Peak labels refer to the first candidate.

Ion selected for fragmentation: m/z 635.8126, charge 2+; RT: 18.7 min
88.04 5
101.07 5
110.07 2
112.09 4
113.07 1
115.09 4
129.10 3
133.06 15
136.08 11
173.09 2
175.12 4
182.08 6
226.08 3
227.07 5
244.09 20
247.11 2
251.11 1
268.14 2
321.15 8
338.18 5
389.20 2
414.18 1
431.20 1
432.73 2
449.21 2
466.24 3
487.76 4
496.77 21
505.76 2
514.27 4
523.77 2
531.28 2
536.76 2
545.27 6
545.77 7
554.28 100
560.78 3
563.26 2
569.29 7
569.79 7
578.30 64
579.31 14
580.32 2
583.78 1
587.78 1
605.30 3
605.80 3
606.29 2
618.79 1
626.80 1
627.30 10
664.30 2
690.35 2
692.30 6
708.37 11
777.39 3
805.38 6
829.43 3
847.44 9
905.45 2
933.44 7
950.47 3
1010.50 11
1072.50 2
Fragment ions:
578.30 → y8^2+
244.09 → b2
136.08 → imm Y
1010.50 → y7-NH3
708.37 → y5
627.30 → parent-NH3^2+
847.44 → y6-NH3
321.15 → y2-NH3
569.79 → y8-H2O^2+ 13C
569.29 → y8-H2O^2+
545.77 → b8^2+ 13C
933.44 → b7
182.08 → y1
692.30 → b5
545.27 → b8^2+
805.38 → b6
227.07 → b2-NH3
101.07 → imm Q
88.04 → a1
338.18 → y2
112.09 → imm R-NH3
514.27 → y7^2+
466.24 → y3
226.08 → b2-H2O
777.39 → a6
905.45 → a7
536.76 → b8-NH3^2+
563.26 → b4
664.30 → a5
690.35 → y5-H2O
449.21 → y3-NH3
432.73 → y6^2+
505.76 → y7-NH3^2+
1072.50 → b8-NH3
626.80 → parent-H2O^2+
Suggested sequence: DQYRELQRY (0.99)
Calculated mass: 1269.6102 Da | Error: +0.4 ppm | Explained intensity: 55% | Bond coverage: 8 of 8 | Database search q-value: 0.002 | Precursor neutral mass: 1269.611 Da | Order taken from the database: none

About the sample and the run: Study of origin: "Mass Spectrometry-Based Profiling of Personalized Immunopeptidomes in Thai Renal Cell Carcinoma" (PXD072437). The biological material was derived from Homo sapiens. Experimental condition: material: kidney tumour tissue; clinical group: renal cell carcinoma; extract: HLA class I immunopeptides (W6/32 immunoprecipitation); fraction: 11. Enzyme field: none; sample not digested. Acquired on Q Exactive HF.